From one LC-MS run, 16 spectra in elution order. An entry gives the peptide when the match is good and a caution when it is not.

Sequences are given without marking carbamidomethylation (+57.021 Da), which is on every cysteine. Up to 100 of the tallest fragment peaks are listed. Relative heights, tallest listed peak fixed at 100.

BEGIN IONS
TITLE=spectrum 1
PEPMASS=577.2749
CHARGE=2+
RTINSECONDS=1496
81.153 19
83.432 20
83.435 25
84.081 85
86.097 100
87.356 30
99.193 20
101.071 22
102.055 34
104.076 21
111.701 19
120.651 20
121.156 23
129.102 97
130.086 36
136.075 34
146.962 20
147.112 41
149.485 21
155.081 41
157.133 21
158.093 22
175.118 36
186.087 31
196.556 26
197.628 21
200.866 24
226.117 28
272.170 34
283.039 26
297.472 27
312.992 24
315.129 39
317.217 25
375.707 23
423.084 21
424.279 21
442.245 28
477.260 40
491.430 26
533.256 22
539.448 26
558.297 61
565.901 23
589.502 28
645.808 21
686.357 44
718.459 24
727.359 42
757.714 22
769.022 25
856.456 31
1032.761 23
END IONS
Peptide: no peptide assigned
Neutral mass: 1152.535 Da

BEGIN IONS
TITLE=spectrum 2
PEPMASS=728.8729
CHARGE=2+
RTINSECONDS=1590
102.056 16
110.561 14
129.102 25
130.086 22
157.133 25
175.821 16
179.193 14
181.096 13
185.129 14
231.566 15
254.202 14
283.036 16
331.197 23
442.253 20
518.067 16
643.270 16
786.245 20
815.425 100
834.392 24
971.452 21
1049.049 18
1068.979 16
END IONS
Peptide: ALGGSQQPSDQQLK
Conf.: low
Neutral mass: 1455.731 Da
Peak annotations:
815.43 y7
185.13 b2
129.10 y1-H2O
130.09 y1-NH3
157.13 a2

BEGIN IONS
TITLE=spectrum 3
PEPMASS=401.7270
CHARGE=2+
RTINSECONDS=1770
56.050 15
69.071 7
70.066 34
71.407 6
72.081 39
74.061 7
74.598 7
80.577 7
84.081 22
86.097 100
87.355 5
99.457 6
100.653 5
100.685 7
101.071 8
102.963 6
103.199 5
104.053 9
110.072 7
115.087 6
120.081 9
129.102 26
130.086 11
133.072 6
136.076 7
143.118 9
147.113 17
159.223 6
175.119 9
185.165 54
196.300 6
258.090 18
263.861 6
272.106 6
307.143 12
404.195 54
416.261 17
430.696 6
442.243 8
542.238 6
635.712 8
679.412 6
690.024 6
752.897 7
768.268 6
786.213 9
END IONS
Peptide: no reliable match
Neutral mass: 801.439 Da

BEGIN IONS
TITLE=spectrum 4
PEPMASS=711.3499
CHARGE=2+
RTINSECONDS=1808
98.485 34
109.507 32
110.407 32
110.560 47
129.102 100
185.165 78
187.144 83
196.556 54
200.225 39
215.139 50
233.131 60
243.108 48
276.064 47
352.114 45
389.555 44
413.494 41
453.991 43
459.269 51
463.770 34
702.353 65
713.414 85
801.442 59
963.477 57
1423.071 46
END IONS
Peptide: unidentified
Neutral mass: 1420.685 Da

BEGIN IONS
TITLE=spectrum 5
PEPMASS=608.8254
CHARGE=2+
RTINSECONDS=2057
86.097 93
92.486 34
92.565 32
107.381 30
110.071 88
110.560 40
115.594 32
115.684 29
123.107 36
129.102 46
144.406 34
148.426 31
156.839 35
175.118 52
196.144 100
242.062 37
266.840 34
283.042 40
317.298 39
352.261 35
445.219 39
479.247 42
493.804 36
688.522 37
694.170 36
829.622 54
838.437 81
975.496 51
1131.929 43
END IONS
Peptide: no peptide assigned
Neutral mass: 1215.636 Da

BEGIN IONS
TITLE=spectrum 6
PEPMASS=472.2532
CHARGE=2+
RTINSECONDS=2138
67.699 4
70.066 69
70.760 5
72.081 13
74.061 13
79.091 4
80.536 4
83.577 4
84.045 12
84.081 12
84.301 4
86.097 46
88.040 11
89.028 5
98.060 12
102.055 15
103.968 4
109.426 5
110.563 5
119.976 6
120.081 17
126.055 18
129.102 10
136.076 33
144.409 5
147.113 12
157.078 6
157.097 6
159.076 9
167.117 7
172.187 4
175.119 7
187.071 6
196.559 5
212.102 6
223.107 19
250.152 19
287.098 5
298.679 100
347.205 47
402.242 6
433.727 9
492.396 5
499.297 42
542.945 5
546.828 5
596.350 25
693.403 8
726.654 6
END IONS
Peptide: YSPPPIGGR
Conf.: medium
Neutral mass: 942.492 Da
Peak annotations:
175.12 y1
402.24 y4
499.30 y5
250.15 y5^2
596.35 y6
298.68 y6^2
693.40 y7
347.21 y7^2
223.11 a2
70.07 imm(P)
86.10 imm(L/I)
136.08 imm(Y)

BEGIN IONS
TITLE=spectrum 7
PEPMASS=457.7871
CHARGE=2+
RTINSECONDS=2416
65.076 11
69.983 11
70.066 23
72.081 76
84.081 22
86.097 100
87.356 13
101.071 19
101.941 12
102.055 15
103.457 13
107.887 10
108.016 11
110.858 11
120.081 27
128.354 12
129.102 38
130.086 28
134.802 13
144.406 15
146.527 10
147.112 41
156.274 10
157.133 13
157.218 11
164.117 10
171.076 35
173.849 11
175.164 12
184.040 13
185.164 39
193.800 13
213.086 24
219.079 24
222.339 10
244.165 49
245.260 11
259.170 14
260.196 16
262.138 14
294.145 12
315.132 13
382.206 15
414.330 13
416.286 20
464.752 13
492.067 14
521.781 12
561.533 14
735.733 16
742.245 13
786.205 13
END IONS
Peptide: no confident match
Neutral mass: 913.560 Da

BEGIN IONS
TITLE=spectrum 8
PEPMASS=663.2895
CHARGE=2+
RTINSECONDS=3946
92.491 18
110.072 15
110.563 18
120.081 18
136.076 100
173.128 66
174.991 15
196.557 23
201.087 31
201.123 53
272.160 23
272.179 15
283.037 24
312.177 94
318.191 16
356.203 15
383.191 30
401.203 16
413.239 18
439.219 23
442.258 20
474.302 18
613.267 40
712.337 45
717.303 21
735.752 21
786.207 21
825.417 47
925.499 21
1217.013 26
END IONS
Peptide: ASYGMVDYYEK
Conf.: low
Neutral mass: 1324.564 Da
Peak annotations:
439.22 y3
717.30 y5
136.08 imm(Y)
Probably co-isolated: SLAEVLVEGDHR/2 at m/z 662.85, with b2 201.12, b3 272.16, y2 312.18, b4 401.20, y5 613.27, y6 712.34, y7 825.42

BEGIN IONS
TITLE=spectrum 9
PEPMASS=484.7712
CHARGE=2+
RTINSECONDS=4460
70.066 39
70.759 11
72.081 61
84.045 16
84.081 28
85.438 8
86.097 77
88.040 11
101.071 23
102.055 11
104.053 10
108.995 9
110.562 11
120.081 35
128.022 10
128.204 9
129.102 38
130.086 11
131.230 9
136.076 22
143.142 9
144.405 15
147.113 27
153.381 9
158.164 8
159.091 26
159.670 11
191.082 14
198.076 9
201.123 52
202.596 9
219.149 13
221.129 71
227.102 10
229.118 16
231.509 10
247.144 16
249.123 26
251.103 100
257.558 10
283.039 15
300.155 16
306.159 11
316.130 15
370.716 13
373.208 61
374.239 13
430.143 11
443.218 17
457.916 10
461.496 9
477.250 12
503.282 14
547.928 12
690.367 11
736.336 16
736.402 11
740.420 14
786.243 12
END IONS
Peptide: no confident match
Neutral mass: 967.528 Da

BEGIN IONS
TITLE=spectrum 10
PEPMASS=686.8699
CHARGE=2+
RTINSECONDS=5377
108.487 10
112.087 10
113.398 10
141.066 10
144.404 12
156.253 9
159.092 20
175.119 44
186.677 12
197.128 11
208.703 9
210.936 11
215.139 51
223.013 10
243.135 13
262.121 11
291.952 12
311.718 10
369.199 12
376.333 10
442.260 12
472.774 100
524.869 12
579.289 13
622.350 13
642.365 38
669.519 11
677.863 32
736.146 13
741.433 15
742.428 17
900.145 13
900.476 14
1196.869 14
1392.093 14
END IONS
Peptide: unassigned
Neutral mass: 1371.725 Da

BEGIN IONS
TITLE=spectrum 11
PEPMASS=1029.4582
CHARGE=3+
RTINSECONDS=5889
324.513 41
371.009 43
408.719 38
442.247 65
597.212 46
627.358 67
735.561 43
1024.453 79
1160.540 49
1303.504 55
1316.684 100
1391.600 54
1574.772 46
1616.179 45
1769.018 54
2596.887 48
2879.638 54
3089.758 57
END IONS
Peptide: LPMPNLRDELHHSGWNACSSCFGDASK
Conf.: low
Neutral mass: 3085.353 Da
Peak annotations:
1303.50 y12
1316.68 b11
1391.60 b24^2

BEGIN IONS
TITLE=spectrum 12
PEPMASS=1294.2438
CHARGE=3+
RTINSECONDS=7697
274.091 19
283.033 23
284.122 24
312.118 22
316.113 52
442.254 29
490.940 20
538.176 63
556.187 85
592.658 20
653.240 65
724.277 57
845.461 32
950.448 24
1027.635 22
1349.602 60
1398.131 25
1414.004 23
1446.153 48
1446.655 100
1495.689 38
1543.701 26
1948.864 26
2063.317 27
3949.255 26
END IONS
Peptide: no reliable match
Neutral mass: 3879.710 Da

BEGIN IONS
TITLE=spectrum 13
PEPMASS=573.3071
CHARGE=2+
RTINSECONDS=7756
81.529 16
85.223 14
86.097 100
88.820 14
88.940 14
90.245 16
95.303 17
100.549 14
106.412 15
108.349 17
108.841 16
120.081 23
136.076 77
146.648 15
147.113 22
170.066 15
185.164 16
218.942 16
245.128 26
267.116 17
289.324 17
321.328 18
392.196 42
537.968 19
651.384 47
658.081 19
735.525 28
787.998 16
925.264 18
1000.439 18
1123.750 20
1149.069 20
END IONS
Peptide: unassigned
Neutral mass: 1144.600 Da

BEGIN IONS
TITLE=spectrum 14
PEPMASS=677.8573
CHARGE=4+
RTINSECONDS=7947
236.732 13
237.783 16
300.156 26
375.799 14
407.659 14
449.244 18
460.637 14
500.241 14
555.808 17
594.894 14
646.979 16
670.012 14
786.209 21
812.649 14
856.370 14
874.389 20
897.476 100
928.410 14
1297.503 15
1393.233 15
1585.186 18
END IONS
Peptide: not identified
Neutral mass: 2707.400 Da

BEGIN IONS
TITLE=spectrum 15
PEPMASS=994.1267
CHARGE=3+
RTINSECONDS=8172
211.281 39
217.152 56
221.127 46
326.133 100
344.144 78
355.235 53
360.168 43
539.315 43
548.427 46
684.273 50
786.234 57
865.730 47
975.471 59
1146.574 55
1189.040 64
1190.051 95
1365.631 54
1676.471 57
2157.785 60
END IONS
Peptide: EVDFIGAAEACRGEINSWVEQQTENK
Conf.: low
Neutral mass: 2979.358 Da
Peak annotations:
975.47 y8
1189.04 y21^2
344.14 b3
326.13 b3-H2O

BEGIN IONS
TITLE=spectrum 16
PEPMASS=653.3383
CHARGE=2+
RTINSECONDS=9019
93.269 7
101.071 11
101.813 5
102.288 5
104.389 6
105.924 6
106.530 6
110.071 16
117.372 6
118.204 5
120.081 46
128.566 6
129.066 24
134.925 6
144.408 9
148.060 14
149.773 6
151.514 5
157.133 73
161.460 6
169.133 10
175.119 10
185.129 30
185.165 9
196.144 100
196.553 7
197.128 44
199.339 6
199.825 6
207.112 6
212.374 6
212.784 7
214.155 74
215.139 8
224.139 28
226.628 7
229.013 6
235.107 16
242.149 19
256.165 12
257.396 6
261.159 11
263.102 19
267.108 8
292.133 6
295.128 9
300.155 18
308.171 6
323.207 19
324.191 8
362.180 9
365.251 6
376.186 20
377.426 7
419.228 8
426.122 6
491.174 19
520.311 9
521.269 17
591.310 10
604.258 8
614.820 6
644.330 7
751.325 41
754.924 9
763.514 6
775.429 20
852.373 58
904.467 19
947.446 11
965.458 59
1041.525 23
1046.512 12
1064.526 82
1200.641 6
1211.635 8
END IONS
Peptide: unknown
Neutral mass: 1304.662 Da
A peptide near this m/z would explain some peaks: ALDFLAIAVHELASISER/3 at m/z 652.36, with y1 175.12, b2 185.13, b3 300.16, y5 591.31, y7 775.43, y8 904.47, y11 1211.64

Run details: Species of origin: Sparus aurata. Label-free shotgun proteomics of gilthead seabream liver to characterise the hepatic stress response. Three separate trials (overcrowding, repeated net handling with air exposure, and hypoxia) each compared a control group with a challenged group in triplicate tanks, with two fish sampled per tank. For digestion, trypsin was used. The instrument used was Q Exactive.